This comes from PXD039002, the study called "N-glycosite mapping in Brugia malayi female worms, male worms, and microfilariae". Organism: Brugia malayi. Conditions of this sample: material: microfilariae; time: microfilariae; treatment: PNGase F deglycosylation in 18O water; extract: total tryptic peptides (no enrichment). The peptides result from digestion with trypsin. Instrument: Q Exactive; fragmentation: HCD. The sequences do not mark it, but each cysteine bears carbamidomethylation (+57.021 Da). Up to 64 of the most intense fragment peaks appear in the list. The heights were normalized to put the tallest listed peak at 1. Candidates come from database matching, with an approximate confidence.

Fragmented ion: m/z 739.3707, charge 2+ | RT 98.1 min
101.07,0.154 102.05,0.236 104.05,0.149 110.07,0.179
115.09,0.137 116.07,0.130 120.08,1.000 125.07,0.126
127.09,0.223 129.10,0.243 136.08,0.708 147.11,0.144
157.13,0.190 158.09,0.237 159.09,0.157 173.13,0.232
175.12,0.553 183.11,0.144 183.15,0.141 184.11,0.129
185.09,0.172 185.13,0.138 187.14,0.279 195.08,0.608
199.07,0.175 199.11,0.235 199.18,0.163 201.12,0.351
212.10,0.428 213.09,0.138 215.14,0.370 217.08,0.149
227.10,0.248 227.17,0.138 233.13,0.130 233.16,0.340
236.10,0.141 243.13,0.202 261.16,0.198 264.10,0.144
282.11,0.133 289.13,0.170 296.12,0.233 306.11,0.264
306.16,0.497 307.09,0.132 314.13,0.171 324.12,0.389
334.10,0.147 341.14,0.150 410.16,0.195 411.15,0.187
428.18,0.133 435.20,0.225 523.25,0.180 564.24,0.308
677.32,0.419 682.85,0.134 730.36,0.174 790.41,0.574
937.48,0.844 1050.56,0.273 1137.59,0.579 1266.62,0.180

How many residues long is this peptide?
Residues: 12.

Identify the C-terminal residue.
R, arginine.

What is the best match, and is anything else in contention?
NPESLFLLEEMR
Probability: 99%
Alternatives: none found

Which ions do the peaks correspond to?
- 175.12: y1
- 306.16: y2
- 435.20: y3
- 564.24: y4
- 677.32: y5
- 790.41: y6
- 937.48: y7
- 1050.56: y8
- 1137.59: y9
- 1266.62: y10
- 212.10: b2
- 341.14: b3
- 428.18: b4
- 158.09: y1-NH3
- 289.13: y2-NH3
- 195.08: b2-NH3
- 324.12: b3-NH3
- 410.16: b4-H2O
- 411.15: b4-NH3
- 523.25: b5-H2O
- 184.11: a2
- 730.36: parent-H2O++
- 173.13: SL-CO internal
- 183.11: SL-H2O internal
- 199.07: ES-H2O internal
- 199.11: PE-CO internal
- 199.18: LL-CO internal
- 201.12: SL internal
- 215.14: LE-CO internal
- 217.08: ES internal
- 227.10: PE internal
- 227.17: LL internal
- 233.16: LF-CO internal
- 243.13: LE internal
- 261.16: LF internal
- 296.12: PES-H2O internal
- 314.13: PES internal
- 102.05: Imm-E
- 104.05: Imm-M
- 120.08: Imm-F

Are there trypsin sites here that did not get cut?
No, none.

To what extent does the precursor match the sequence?
The calculated m/z comes out at 739.3714, for an error of -1.0 ppm.

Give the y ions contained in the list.
y1, y2, y3, y4, y5, y6, y7, y8, y9 and y10.

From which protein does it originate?
Myosin tail family protein (Bma-hum-1, A0A4E9EVW5), residues 682 to 693.